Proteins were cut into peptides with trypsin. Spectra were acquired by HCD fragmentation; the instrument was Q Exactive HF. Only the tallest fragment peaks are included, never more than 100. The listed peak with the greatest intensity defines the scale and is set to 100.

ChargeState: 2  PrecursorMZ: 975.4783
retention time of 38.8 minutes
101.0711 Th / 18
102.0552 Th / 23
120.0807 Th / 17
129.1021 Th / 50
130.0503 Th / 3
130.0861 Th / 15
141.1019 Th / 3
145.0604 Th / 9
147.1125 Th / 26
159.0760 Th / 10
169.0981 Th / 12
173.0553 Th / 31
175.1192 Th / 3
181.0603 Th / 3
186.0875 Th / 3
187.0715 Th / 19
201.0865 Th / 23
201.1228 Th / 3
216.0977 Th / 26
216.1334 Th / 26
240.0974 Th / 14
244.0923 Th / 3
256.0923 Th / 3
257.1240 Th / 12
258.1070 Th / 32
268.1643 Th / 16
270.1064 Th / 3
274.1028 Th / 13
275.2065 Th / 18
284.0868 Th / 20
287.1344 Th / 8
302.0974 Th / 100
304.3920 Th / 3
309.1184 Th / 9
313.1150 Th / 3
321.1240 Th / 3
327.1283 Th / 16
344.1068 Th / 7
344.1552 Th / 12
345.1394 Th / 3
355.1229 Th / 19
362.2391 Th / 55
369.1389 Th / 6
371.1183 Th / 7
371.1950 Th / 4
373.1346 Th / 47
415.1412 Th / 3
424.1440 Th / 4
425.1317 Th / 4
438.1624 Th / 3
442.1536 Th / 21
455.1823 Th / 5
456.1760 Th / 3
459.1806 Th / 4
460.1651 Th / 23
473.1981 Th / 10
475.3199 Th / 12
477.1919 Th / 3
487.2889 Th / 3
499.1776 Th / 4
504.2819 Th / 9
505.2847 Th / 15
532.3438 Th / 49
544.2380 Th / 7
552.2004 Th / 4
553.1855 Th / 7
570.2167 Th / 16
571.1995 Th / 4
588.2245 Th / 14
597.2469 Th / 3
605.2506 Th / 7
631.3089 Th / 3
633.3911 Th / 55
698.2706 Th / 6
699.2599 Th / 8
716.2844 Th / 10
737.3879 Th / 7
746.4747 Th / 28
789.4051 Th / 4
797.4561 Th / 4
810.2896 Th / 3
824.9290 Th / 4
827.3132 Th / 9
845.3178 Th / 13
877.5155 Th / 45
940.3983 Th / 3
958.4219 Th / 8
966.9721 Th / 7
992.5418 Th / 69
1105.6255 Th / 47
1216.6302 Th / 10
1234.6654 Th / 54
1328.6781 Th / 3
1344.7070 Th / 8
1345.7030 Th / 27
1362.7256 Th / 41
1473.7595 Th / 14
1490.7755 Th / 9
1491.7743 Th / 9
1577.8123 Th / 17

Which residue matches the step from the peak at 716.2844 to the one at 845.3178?
It works out to 129.0334, which fits glutamate (E) (residue mass 129.0426).

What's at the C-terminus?
K = lysine.

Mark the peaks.
ion	m/z
y1+ +K	147.1125
y2+ +K	275.2065
y3+ +S	362.2391
y4+ +L	475.3199
y5+ +G	532.3438
y6+ +T	633.3911
y7+ +L	746.4747
y8+ +M	877.5155
y9+ +D	992.5418
y10+ +I	1105.6255
y11+ +E	1234.6654
y12+ +Q	1362.7256
y13+ +Q	1490.7755
y14+ +S	1577.8123
y14++	789.4051
y15++ +A	824.9290
b2+ +DG	173.0553
b3+ +E	302.0974
b4+ +A	373.1346
b5+ +S	460.1651
b6+ +Q	588.2245
b7+ +Q	716.2844
b8+ +E	845.3178
y1-H2O+	129.1021
y1-NH3+	130.0861
y12-H2O+	1344.7070
y12-NH3+	1345.7030
y13-NH3+	1473.7595
y13-NH3++	737.3879
b3-H2O+	284.0868
b4-H2O+	355.1229
b5-H2O+	442.1536
b6-H2O+	570.2167
b6-NH3+	571.1995
b7-H2O+	698.2706
b7-NH3+	699.2599
b8-H2O+	827.3132
b9-H2O+	940.3983
a2+	145.0604
a3+	274.1028
a4+	345.1394
int. AS	159.0760
int. GE	187.0715
int. EA	201.0865
int. LS	201.1228
int. SQ	216.0977
int. SK	216.1334
int. QE-H2O	240.0974
int. QQ	257.1240
int. QE	258.1070
int. ASQ	287.1344
int. SQQ	344.1552
int. SQQE	473.1981
imm(Q)	101.0711
imm(E)	102.0552
y13+ iso1	1491.7743

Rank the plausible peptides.
DGEASQQEIDMLTGLSKK
Confidence in the match: very strong

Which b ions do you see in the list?
b2, b3, b4, b5, b6, b7 and b8.

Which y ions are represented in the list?
y1, y2, y3, y4, y5, y6, y7, y8, y9, y10, y11, y12, y13, y14 and y15.

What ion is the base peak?
The ion b3+ gives the peak at m/z 302.0974; it corresponds to the first 3 residues (DGE), charge 1+.

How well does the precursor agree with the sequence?
The calculated m/z is 975.4779, so the error is +0.4 ppm.